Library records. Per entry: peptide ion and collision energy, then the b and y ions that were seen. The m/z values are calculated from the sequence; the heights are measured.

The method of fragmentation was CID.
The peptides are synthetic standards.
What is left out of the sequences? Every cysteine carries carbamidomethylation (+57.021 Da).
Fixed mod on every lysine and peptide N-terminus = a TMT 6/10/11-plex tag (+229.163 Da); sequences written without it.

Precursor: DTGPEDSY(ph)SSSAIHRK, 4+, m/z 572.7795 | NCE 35
266.692 20 y2²⁺
285.190 30 y5³⁺
314.201 20 y6³⁺
335.222 40 y3²⁺
343.212 50 y7³⁺
345.197 80 b1
372.223 40 y8³⁺
376.276 100 y1
391.764 90 y4²⁺
427.282 80 y5²⁺
446.245 50 b2
453.232 60 y9³⁺
470.798 220 y6²⁺
482.243 330 y10³⁺
503.266 300 b3
514.314 539 y7²⁺
520.585 200 y11³⁺
532.377 100 y2
557.830 999 y8²⁺
563.600 689 y12³⁺
595.951 100 y13³⁺
600.319 30 b4
614.958 30 y14³⁺
638.281 30 b15³⁺
648.640 70 y15³⁺
669.436 40 y3
679.345 400 y9²⁺
722.861 240 y10²⁺
729.362 330 b5
780.374 270 y11²⁺
782.520 40 y4
844.389 210 b6
878.867 10 b14²⁺
931.421 20 b7
940.589 10 y6

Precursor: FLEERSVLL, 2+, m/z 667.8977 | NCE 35
245.186 39 y2
344.254 59 y3
377.239 157 b1
452.758 235 b5²⁺
479.782 39 y8²⁺
490.323 157 b2
496.274 137 b6²⁺
545.808 431 b7²⁺
587.388 313 y5
602.350 999 b8²⁺
619.365 862 b3
716.430 764 y6
748.408 255 b4
845.473 137 y7
958.557 274 y8
991.541 78 b6
1090.609 59 b7
1203.693 20 b8

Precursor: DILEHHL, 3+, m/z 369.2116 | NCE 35
132.102 40 y1
203.614 60 y3²⁺
268.135 40 y4²⁺
269.161 150 y2
324.677 150 y5²⁺
345.197 240 b1
381.219 150 y6²⁺
406.220 240 y3
419.237 50 b5²⁺
458.281 999 b2
487.766 390 b6²⁺
535.262 519 y4
571.365 220 b3
648.346 50 y5
700.408 40 b4
837.467 60 b5

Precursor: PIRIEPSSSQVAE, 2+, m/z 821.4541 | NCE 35
440.307 10 b2
511.813 10 b7²⁺
555.329 20 b8²⁺
596.408 40 b3
598.845 30 b9²⁺
662.875 999 b10²⁺
709.492 30 b4
712.409 949 b11²⁺
747.927 839 b12²⁺
804.373 130 y8
838.535 240 b5
1022.620 30 b7
1109.652 30 b8
1196.684 30 b9
1202.601 10 y11
1324.742 70 b10
1423.811 20 b11

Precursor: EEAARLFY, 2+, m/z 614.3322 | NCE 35
182.081 20 y1
299.671 20 y4²⁺
329.150 160 y2
359.213 210 b1
393.719 829 b5²⁺
435.229 10 y7²⁺
442.234 250 y3
450.261 260 b6²⁺
488.255 420 b2
523.795 999 b7²⁺
559.292 310 b3
598.335 80 y4
630.330 190 b4
669.372 70 y5
740.409 450 y6
786.431 40 b5
869.452 300 y7
899.515 50 b6
1046.583 40 b7

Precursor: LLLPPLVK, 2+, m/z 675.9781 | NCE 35
343.254 120 b1
376.276 90 y1
391.771 40 y5²⁺
456.338 340 b2
475.344 40 y2
569.422 869 b3
588.428 30 y3
666.475 30 b4
685.481 60 y4
782.534 999 y5
876.612 10 b6
895.618 120 y6
975.680 30 b7
1008.702 90 y7

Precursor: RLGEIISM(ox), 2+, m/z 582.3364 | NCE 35
166.053 30 y1
253.085 190 y2
343.213 280 b4²⁺
366.169 50 y3
386.271 310 b1
399.755 260 b5²⁺
456.297 719 b6²⁺
479.253 40 y4
499.355 140 b2
499.813 999 b7²⁺
556.377 60 b3
665.317 10 y6
685.419 150 b4
778.401 30 y7
798.503 200 b5
911.588 440 b6
998.620 170 b7

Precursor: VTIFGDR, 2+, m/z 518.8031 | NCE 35
175.119 410 y1
329.239 210 b1
347.167 30 y3
430.286 180 b2
494.236 80 y4
543.370 310 b3
607.320 70 y5
690.439 290 b4
708.367 390 y6
747.460 120 b5
862.487 999 b6